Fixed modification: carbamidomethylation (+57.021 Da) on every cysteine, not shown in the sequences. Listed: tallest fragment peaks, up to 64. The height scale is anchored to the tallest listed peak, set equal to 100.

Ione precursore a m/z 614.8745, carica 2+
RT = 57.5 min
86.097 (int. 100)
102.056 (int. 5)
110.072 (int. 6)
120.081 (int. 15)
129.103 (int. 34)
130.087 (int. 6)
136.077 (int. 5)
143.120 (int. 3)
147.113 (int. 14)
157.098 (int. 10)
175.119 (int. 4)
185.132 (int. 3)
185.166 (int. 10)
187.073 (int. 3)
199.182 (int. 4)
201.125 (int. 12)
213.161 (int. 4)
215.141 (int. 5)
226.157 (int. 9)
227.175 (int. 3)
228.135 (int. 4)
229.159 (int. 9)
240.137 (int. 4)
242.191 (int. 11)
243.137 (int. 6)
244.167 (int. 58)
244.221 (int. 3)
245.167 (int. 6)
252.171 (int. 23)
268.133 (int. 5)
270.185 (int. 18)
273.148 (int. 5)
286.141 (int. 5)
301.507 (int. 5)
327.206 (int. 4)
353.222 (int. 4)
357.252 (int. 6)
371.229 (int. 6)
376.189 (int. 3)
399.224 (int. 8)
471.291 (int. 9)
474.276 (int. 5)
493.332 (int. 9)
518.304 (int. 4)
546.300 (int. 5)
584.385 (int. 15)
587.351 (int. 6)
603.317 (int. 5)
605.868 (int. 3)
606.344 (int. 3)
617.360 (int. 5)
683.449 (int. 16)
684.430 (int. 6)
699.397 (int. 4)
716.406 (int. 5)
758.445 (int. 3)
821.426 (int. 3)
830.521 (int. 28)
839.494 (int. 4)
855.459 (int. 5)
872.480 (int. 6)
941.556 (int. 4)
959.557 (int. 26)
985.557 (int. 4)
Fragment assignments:
m/z 147.113: y1 +K
m/z 244.167: y2 +P
m/z 357.252: y3 +L
m/z 471.291: y4 +N
m/z 584.385: y5 +L
m/z 683.449: y6 +V
m/z 830.521: y7 +F
m/z 959.557: y8 +E
m/z 270.185: b2 +K(+27.99)I
m/z 399.224: b3 +E
m/z 546.300: b4 +F
m/z 758.445: b6 +VL
m/z 872.480: b7 +N
m/z 985.557: b8 +L
m/z 130.087: y1-NH3
m/z 226.157: y2-H2O
m/z 941.556: y8-H2O
m/z 252.171: b2-H2O
m/z 855.459: b7-NH3
m/z 129.103: a1
m/z 371.229: a3
m/z 605.868: precursor-H2O^2
m/z 606.344: precursor-NH3^2
m/z 185.166: int(VL-CO)
m/z 213.161: int(VL)
m/z 215.141: int(IE-CO)
m/z 228.135: int(LN)
m/z 243.137: int(IE)
m/z 327.206: int(VLN)
m/z 376.189: int(EFV)
m/z 474.276: int(FVLN)
m/z 86.097: immonium L/I
m/z 102.056: immonium E
m/z 120.081: immonium F
Best candidate: K(+27.99)IEFVLNLPK
How sure: 0.60
Other possibilities: (+27.99)-KIEFVLNLPK - 0.25
Measured neutral mass: 1227.734 Da

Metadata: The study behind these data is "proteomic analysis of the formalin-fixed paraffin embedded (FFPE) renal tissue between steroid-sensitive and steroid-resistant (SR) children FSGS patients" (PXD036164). The sample material stems from Homo sapiens. Sample details: material: kidney biopsy, formalin-fixed paraffin-embedded; clinical group: focal segmental glomerulosclerosis (children). The digest was prepared with trypsin. These are HCD spectra acquired on Q Exactive HF.